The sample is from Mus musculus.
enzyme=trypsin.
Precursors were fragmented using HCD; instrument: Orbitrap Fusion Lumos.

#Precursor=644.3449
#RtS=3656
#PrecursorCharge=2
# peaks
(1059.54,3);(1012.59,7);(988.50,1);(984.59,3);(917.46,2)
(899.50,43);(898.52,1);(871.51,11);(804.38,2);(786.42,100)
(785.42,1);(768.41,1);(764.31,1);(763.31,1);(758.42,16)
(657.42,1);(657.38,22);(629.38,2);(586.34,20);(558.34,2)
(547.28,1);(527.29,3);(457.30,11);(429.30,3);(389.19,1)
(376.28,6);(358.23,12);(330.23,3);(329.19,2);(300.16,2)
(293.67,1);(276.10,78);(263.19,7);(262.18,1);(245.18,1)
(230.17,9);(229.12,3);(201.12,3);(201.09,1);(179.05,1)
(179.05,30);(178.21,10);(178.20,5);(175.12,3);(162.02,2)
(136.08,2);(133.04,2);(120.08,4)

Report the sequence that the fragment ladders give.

With a charge of 2+, the precursor at m/z 644.3449 amounts to 1286.675 Da as a neutral molecule.

Series: y; read from: C-terminus; start: water plus a proton (19.018):
y1 179.05: +160.03 = C(+57.02)
y2 276.10: +97.05 = P
y3 389.19: +113.09 = L/I
The gap from the last y ion to the whole peptide (MH+) is 898.49, which corresponds to unidentified residues

b series, N-terminal end first, starting from the mass of a proton (1.007):
b1 358.23: +357.22 = Q with the terminal +229.16
b2 457.30: +99.07 = V
b3 586.34: +129.04 = E
b4 657.38: +71.04 = A
b5 786.42: +129.04 = E
b6 899.50: +113.08 = L/I
b7 1012.59: +113.09 = L/I
The gap from the last b ion to the whole peptide (MH+, less water) is 257.08, which corresponds to tentatively C(+57.02) + P, or E + Q, order unknown

The matched sequence, [TMT6plex]-QVEAELLPC[Carbamidomethyl], has a theoretical mass of 1286.674 Da. The steps do not tell L from I, so the letters chosen there are not shown by the ladders.

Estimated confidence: confident
Marked peaks: 133.04 -> immonium C(cam), 179.05 -> y_1, 201.09 -> internal EA, 201.12 -> internal VE-CO, 229.12 -> internal VE, 230.17 -> whole tag, 276.10 -> y_2, 300.16 -> internal VEA, 330.23 -> a_1, 358.23 -> b_1, 389.19 -> y_3, 429.30 -> a_2, 457.30 -> b_2, 558.34 -> a_3, 586.34 -> b_3, 629.38 -> a_4, 657.38 -> b_4, 758.42 -> a_5, 768.41 -> b_5-H2O, 786.42 -> b_5, 871.51 -> a_6, 899.50 -> b_6, 984.59 -> a_7, 1012.59 -> b_7